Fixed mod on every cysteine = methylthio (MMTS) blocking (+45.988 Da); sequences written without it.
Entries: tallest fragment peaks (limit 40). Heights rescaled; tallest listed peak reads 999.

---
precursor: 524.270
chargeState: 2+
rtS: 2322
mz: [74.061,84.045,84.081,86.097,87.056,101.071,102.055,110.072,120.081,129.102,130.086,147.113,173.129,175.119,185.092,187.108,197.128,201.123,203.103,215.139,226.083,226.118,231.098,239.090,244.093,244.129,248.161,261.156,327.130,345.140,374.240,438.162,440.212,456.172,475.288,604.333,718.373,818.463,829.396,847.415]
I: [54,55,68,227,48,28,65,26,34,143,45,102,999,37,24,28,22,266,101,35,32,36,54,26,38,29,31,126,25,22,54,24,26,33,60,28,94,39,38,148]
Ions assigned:
ion	m/z
a2	173.129
b2	201.123
imm L/I	86.097
y7	847.415
y1-H2O	129.102
y2	261.156
y1	147.113
int(ET-CO)	203.103
y6	718.373
imm K-NH3	84.081
imm E	102.055
y4	475.288
imm E-H2O	84.045
imm T	74.061
y3	374.240
int(ET)	231.098
imm N	87.056
y1-NH3	130.086
int(EN)	244.093
int(TL)	215.139
int(EN-H2O)	226.083
y2-NH3	244.129
y5	604.333
int(NET-H2O)	327.130
int(TL-H2O)	197.128
int(NET)	345.140
Peptide candidates:
#1 SLENETLNK, probability 99%
Modified residues: none
Chemical formula: C43H74N12O18
Theoretical neutral mass: 1046.5244 Da
Bonds covered: 7 of 8
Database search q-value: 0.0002
Protein match: Eukaryotic translation initiation factor 4B (EIF4B, P23588)
Taxon: Homo sapiens

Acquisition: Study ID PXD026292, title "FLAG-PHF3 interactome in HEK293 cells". The sample was taken from Homo sapiens. Sample details: strain: HEK293T; material: cells (anti-FLAG immunoprecipitate); time: 48 h after transfection. Peptides were generated by digestion with trypsin. Fragment spectra were generated by HCD and measured on Q Exactive.